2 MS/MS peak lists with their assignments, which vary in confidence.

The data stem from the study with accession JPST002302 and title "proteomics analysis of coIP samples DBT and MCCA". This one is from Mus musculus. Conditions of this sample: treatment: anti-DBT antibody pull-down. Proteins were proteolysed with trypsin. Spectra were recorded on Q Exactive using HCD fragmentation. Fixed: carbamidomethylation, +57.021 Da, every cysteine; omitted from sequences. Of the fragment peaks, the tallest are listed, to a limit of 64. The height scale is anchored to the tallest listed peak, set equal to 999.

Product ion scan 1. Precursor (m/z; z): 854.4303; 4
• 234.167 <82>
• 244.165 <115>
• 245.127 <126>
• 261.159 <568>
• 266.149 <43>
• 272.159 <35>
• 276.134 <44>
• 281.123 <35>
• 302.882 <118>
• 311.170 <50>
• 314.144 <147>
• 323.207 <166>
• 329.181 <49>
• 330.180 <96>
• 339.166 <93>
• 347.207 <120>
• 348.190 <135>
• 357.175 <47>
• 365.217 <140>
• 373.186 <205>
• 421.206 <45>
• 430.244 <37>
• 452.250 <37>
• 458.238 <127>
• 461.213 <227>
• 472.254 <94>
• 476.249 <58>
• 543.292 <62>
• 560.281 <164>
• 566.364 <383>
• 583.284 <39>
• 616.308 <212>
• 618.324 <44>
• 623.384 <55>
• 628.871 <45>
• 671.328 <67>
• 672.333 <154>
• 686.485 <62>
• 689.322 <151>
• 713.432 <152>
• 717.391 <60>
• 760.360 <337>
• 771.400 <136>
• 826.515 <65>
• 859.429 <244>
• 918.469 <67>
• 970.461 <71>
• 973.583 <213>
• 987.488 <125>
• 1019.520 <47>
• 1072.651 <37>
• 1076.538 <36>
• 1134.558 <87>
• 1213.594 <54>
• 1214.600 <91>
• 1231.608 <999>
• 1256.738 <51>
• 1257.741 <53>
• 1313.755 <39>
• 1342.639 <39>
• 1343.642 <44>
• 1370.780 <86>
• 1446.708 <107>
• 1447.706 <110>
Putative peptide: VESKYGPPCPPCPAPEFEGGPSVFLFPPKPK via the M+2 peak - 0.90
Elemental formula: C160H234N36O43S2
Calculated monoisotopic mass: 3411.6672 Da
Interpreted peaks:
y2 +PK 244.165
y5 +PPK 566.364
y6 +F 713.432
y7 +L 826.515
y8 +F 973.583
y9 +V 1072.651
y11 +PS 1256.738
y11^2+ 628.871
y12 +G 1313.755
y13 +G 1370.780
b8-NH3^2+ 421.206
y11 iso1 1257.741

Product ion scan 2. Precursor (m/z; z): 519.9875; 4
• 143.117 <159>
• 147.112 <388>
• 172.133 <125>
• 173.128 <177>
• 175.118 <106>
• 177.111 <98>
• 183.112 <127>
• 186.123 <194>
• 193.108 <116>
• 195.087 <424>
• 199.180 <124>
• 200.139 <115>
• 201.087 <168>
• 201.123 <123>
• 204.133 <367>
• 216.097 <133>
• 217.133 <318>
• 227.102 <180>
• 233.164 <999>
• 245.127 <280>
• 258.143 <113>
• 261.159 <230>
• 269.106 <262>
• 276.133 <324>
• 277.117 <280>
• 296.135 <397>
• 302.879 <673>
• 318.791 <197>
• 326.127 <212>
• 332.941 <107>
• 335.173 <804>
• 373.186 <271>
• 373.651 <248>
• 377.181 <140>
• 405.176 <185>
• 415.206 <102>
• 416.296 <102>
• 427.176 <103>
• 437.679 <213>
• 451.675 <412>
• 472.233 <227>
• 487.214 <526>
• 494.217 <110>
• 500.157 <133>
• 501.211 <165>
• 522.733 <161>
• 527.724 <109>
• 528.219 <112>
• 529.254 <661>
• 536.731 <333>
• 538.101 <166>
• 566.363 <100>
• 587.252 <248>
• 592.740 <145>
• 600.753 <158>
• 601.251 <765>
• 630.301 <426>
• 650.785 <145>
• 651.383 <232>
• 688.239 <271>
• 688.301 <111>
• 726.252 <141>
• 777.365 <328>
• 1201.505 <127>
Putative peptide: no confident match